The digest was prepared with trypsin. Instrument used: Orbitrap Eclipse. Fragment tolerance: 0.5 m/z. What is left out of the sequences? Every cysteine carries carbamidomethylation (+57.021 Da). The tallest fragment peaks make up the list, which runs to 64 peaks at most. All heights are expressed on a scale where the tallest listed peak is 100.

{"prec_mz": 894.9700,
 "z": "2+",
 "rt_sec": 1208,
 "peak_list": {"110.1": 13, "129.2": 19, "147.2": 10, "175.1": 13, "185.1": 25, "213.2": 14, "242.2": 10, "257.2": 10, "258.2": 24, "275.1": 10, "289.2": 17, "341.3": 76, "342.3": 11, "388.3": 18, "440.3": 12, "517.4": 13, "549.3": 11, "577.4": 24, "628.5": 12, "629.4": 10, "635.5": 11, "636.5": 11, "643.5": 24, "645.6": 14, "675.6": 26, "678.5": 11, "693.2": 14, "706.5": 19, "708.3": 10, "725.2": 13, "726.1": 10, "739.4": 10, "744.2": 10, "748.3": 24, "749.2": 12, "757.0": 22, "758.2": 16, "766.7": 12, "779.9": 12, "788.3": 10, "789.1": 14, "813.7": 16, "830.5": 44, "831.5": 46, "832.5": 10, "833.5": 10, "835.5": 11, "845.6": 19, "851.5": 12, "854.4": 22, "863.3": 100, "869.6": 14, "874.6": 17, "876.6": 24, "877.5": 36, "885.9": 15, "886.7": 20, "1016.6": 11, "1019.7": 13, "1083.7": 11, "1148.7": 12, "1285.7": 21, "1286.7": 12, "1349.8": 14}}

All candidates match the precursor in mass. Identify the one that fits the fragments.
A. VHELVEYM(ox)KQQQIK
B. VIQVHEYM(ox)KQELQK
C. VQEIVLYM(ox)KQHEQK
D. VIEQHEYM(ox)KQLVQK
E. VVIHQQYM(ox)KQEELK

B
Matching the b and y ions to the spectrum gives 3 for A, 20 for B, 5 for C, 8 for D and 5 for E.

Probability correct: 99%
Assigned peaks:
110.1,imm. H
129.2,y1-18
147.2,y1
185.1,a2
213.2,b2
257.2,y2-18
258.2,y2-17
275.1,y2
341.3,b3
388.3,y3
440.3,b4
517.4,y4
549.3,a5
577.4,b5
645.6,y5
675.6,y10^2
678.5,a6
706.5,b6
725.2,y11^2
789.1,y12^2
845.6,y13^2
851.5,b7-18
869.6,b7
885.9,p-18^2
1016.6,b8
1083.7,y8
1349.8,y10